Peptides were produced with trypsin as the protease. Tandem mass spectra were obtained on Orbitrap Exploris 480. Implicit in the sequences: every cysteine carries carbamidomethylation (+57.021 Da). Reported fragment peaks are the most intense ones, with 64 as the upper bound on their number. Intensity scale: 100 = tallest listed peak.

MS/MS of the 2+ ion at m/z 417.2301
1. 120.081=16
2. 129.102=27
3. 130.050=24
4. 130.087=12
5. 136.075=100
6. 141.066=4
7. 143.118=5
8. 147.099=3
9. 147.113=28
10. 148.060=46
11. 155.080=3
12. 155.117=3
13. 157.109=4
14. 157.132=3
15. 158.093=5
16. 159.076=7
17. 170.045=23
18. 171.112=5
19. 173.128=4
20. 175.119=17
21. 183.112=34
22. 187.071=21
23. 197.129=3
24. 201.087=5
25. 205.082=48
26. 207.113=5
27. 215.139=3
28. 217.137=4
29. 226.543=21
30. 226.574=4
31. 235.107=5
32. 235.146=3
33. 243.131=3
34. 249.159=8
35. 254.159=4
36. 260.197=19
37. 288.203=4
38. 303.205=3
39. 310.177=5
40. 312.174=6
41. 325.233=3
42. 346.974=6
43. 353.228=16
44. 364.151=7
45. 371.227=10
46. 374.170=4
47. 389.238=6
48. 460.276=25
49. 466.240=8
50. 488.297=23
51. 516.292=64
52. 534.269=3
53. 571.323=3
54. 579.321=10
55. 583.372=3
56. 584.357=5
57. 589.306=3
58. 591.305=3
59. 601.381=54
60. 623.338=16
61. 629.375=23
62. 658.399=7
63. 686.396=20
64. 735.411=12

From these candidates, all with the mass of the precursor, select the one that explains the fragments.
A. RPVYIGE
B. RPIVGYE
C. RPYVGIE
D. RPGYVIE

Option A: RPVYIGE. The number of matched b and y ions is 7 for A, 3 for B, 4 for C and 3 for D.

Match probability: 95%
Labelled peaks: y1-H2O 130.05; Imm-Y 136.08; int. IG-CO 143.12; y1 148.06; int. IG 171.11; y2-H2O 187.07; int. PV 197.13; y2 205.08; b2 254.16; a3 325.23; b3 353.23; a4 488.30; b4 516.29; a5 601.38; b5 629.38; a6 658.40; b6 686.40